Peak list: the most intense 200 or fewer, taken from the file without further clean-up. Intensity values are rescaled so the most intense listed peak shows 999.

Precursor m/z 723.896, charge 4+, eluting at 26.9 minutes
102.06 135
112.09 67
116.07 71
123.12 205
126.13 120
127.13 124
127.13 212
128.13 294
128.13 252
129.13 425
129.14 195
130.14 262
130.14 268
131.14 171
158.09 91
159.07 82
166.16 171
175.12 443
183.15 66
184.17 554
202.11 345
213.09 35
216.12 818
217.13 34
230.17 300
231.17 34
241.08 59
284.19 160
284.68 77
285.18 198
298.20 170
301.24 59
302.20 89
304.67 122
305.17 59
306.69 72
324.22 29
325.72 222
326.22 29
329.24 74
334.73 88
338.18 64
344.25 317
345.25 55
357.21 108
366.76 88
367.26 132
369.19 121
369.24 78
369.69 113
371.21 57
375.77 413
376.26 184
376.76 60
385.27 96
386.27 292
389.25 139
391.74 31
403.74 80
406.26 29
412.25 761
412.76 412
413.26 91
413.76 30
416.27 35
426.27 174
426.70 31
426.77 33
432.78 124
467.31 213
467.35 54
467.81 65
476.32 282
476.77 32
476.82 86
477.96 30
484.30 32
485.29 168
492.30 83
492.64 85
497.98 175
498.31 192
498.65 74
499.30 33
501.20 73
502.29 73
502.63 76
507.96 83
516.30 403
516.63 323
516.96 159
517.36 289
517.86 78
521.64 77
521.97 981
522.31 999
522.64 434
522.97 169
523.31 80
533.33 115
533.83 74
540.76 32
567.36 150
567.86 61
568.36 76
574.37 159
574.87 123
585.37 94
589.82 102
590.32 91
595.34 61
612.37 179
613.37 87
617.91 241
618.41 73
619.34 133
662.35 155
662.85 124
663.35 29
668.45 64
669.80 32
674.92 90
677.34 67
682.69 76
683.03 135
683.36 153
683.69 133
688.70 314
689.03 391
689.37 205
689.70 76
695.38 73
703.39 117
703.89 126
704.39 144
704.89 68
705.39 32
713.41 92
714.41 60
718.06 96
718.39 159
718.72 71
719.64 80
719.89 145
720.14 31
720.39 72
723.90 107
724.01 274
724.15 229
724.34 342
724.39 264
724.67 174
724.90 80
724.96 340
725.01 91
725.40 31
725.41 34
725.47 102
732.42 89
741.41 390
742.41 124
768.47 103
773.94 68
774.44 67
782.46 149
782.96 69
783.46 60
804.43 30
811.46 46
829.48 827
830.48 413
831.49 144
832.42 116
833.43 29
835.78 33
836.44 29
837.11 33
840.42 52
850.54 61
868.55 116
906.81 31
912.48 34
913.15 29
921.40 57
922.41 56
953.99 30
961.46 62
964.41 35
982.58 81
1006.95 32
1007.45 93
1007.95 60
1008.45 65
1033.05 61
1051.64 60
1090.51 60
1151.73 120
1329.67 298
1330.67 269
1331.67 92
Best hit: (tmt)-RPEEPPRK(tmt)DPSSNDPLTETIR
Estimated confidence: fairly high, 90%
Explained intensity: 43%; Bond coverage: 9 of 20; Protein match: Murinoglobulin-1 (Mug1, P28665); Protein positions: 714-734; Organism: Mus musculus; Residues whose order the peaks leave open: P2-E3, P5-D9, P10-D14, T17-E18, T19-I20
Marked peaks: 175.12 [y1], 389.25 [y3], 619.34 [y5], 732.42 [y6], 829.48 [y7], 1329.67 [y12], 718.06 [y17^3], 836.44 [y20^3], 386.27 [b1], 612.37 [b3], 306.69 [b3^2], 741.41 [b4], 371.21 [b4^2], 782.46 [b9^2], 521.97 [b9^3], 688.70 [b14^3], 158.09 [y1-17], 595.34 [b3-17], 773.94 [b9-17^2], 713.41 [a4], 719.64 [parent-17^4], 723.90 [parent^4], 501.20 [int PSSND], 102.06 [immonium E], 112.09 [immonium R-17], 230.17 [whole tag], 126.13 [reporter], 127.13 [reporter], 127.13 [reporter], 128.13 [reporter], 128.13 [reporter], 129.13 [reporter], 129.14 [reporter], 130.14 [reporter], 130.14 [reporter], 131.14 [reporter], 231.17 [whole tag M+1], 522.31 [b9^3 M+1], 522.64 [b9^3 M+2], 522.97 [b9^3 M+3], 613.37 [b3 M+1], 689.03 [b14^3 M+1], 689.37 [b14^3 M+2], 689.70 [b14^3 M+3], 714.41 [a4 M+1], 718.39 [y17^3 M+1], 718.72 [y17^3 M+2], 719.89 [parent-17^4 M+1], 720.14 [parent-17^4 M+2], 720.39 [parent-17^4 M+3], 724.15 [parent^4 M+1], 724.39 [parent^4 M+2], 742.41 [b4 M+1], 774.44 [b9-17^2 M+1], 782.96 [b9^2 M+1], 783.46 [b9^2 M+2], 830.48 [y7 M+1], 831.49 [y7 M+2], 1330.67 [y12 M+1], 1331.67 [y12 M+2]

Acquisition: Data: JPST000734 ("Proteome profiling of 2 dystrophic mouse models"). The sample is from Mus musculus. Experimental condition: strain: C57BL/6 background; material: tibialis anterior muscle; health: mixed: healthy and Duchenne muscular dystrophy models; time: 80 weeks of age; multiplexed genotypes: wild type, mdx, mdx52 (3 mice each); fraction: IEF fraction 72. The digesting enzyme was trypsin. Data were collected with HCD fragmentation on Q Exactive.